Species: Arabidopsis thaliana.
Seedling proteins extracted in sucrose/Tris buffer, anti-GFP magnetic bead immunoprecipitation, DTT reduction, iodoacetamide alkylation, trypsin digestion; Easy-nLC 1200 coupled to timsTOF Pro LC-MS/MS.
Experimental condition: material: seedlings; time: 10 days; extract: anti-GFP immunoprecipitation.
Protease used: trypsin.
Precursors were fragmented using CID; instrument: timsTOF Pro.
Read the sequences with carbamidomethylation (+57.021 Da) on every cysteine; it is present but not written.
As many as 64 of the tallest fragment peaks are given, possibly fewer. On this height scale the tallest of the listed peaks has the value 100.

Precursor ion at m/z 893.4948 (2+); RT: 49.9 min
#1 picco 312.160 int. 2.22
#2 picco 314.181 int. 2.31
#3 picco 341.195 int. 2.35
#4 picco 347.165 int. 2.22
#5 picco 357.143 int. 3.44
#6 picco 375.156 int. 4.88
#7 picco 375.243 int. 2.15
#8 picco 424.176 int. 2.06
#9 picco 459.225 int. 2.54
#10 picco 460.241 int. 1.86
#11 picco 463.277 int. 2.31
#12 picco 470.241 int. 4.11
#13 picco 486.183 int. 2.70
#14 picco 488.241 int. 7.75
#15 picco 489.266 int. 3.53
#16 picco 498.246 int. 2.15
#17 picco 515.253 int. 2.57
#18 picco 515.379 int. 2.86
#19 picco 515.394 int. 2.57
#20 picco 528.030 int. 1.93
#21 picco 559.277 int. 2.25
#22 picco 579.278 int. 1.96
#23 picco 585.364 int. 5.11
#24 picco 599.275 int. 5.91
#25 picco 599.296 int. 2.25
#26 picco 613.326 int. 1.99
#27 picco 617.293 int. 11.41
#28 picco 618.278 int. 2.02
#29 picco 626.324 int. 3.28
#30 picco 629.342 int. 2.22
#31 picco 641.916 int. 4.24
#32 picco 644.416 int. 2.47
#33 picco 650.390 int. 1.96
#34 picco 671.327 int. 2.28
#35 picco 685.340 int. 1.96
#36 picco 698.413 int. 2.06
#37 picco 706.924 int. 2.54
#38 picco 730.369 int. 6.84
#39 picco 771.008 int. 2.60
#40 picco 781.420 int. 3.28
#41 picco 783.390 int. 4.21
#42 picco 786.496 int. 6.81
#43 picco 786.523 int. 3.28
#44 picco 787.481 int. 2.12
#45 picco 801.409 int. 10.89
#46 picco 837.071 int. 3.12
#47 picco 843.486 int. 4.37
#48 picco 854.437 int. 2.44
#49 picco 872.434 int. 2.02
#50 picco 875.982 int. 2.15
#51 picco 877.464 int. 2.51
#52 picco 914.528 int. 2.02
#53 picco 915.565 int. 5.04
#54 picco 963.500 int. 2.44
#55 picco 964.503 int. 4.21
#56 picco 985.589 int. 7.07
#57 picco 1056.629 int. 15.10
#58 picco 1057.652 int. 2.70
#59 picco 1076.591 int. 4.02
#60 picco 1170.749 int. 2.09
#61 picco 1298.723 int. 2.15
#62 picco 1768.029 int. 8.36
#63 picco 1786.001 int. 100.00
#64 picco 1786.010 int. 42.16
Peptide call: TGSELEIAAQAAEVLRK
Conf.: 0.99
Modified residues: none
Chemical formula: C76H132N22O27
Calculated monoisotopic mass: 1784.9632 Da
Error: +6.6 ppm
Share of listed intensity explained: 50%
Cleavages seen: 8 of 16
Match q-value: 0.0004
Order not fixed by the main ion series: T1-E4, A9-Q10, V14-K17
Fragment annotation: 515.379 y4; 644.416 y5; 786.496 y7; 985.589 y9; 1056.629 y10; 585.364 y11++; 375.156 b4; 488.241 b5; 730.369 b7; 801.409 b8; 357.143 b4-H2O; 599.275 b6-H2O; 783.390 b8-H2O; 854.437 b9-H2O; 1786.001 p